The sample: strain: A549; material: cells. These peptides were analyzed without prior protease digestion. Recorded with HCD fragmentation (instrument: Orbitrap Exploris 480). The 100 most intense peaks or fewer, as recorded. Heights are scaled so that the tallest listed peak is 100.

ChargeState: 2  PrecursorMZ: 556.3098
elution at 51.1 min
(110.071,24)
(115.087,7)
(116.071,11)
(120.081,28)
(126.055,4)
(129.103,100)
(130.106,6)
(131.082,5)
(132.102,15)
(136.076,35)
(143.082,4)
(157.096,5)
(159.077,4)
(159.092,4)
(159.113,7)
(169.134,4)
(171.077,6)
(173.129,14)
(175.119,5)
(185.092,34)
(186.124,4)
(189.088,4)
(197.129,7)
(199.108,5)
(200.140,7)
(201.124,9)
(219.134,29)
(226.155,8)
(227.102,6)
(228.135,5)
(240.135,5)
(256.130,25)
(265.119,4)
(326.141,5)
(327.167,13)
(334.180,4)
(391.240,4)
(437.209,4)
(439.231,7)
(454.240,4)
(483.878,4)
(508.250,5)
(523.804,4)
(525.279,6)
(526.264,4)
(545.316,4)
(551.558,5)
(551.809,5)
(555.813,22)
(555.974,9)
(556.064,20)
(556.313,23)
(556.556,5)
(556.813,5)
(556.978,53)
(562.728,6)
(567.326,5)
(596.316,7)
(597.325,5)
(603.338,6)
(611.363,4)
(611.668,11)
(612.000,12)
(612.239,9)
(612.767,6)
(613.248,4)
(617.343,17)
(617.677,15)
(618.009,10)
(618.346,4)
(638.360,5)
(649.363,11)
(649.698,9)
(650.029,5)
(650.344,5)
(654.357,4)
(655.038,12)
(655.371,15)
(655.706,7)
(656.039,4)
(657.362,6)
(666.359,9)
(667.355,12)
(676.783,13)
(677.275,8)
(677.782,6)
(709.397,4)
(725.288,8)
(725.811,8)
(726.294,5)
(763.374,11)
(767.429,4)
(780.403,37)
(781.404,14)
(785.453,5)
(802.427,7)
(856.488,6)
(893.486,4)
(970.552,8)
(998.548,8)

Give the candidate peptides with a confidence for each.
1. (+42.01)-AAAAKPNNLSL [99%]

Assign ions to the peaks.
132.10 y1, 157.10 a2, 185.09 b2, 201.12 y2-H2O, 219.13 y2, 228.14 b5²⁺, 256.13 b3, 327.17 b4, 439.23 int. PNNL, 454.24 int. KPNN, 526.26 int. PNNLS, 556.31 prec²⁺, 556.81 prec²⁺ isotope, 638.36 a7, 657.36 y6, 666.36 b7, 763.37 b8-NH3, 780.40 b8, 781.40 b8 isotope, 785.45 y7, 856.49 y8, 893.49 b9

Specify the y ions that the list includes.
y1, y2, y6, y7 and y8.